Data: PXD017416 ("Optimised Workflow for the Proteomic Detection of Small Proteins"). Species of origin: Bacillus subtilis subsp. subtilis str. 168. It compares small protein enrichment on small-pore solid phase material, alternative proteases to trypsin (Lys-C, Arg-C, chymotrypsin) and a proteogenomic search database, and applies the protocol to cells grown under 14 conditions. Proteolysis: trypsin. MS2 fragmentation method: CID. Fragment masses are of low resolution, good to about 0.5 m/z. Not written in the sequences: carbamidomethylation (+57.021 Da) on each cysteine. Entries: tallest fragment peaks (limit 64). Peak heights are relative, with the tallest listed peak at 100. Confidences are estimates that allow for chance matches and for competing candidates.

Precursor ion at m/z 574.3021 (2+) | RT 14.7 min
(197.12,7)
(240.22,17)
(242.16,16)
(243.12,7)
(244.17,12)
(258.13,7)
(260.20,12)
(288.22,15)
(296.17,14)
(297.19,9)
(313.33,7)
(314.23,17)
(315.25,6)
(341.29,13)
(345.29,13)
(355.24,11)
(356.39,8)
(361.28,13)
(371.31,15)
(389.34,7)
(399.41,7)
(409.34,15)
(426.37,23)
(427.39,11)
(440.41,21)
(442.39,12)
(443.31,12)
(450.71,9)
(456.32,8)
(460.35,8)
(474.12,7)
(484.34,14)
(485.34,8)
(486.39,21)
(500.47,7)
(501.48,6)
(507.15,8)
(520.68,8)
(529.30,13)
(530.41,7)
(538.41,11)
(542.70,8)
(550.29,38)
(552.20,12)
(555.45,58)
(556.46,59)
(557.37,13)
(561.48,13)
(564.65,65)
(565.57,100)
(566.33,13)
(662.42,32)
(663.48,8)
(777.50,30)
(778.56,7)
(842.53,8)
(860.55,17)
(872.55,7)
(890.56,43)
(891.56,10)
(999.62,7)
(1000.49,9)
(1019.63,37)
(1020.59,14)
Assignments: 288.22 = y2; 561.48 = y5; 662.42 = y6; 777.50 = y7; 389.34 = y7^2+; 890.56 = y8; 1019.63 = y9; 258.13 = b2; 371.31 = b3; 486.39 = b4; 860.55 = b8; 399.41 = y3-H2O; 872.55 = y8-H2O; 240.22 = b2-H2O; 842.53 = b8-H2O; 565.57 = precursor-H2O^2+; 663.48 = y6 isotope; 778.56 = y7 isotope; 891.56 = y8 isotope; 1020.59 = y9 isotope
Putative peptide: KEIDTGSELR - high, 99%
Mods: none
Molecular formula: C47H82N14O19
Monoisotopic mass: 1146.5881 Da
Mass error: +1.4 ppm
Intensity explained: 39%
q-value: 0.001
Observed mass: 1146.590 Da
Specificity: one end was not made by the enzyme
Residues whose order the peaks leave open: G6-E8, L9-R10